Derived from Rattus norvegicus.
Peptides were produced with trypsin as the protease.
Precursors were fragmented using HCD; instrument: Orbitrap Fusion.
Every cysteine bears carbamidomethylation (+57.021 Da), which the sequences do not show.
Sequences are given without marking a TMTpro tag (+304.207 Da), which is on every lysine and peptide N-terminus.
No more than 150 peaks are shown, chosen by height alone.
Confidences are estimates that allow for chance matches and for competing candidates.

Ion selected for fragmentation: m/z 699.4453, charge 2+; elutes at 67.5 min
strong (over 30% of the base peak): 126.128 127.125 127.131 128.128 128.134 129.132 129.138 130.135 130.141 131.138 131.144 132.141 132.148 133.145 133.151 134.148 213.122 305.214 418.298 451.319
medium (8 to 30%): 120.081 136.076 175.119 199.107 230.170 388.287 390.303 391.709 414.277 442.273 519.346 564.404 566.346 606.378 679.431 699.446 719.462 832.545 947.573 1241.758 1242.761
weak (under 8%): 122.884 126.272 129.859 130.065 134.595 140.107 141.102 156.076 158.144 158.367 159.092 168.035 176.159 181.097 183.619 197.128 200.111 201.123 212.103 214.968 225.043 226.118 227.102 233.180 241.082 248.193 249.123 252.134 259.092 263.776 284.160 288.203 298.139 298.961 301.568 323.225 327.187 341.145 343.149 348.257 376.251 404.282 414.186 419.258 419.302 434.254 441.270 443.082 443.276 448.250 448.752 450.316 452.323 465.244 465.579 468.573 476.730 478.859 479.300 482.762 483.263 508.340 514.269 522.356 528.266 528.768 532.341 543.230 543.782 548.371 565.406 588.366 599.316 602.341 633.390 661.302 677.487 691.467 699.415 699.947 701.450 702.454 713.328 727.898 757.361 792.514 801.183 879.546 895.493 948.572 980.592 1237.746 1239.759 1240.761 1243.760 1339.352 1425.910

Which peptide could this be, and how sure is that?
ITSLLDK
Confidence in the match: high

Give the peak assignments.
451.319 y1
566.346 y2
679.431 y3
792.514 y4
879.546 y5
980.592 y6
418.298 b1
519.346 b2
606.378 b3
719.462 b4
832.545 b5
947.573 b6
588.366 b3-H2O
701.450 b4-H2O
390.303 a1
691.467 a4
699.446 precursor^2+
305.214 cleaved tag
126.128 reporter ion
127.125 reporter ion
127.131 reporter ion
128.128 reporter ion
128.134 reporter ion
129.132 reporter ion
129.138 reporter ion
130.135 reporter ion
130.141 reporter ion
131.138 reporter ion
131.144 reporter ion
132.141 reporter ion
132.148 reporter ion
133.145 reporter ion
133.151 reporter ion
134.148 reporter ion
419.302 b1 isotope
452.323 y1 isotope
699.947 precursor^2+ isotope
702.454 b4-H2O isotope
948.572 b6 isotope

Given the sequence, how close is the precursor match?
The mass error is -1.9 ppm, as the calculated m/z is 699.4466.

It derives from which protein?
Kalirin (Kalrn, P97924), residues 263 to 269.

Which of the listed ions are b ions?
b1, b2, b3, b4, b5 and b6.

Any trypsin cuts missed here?
None were missed.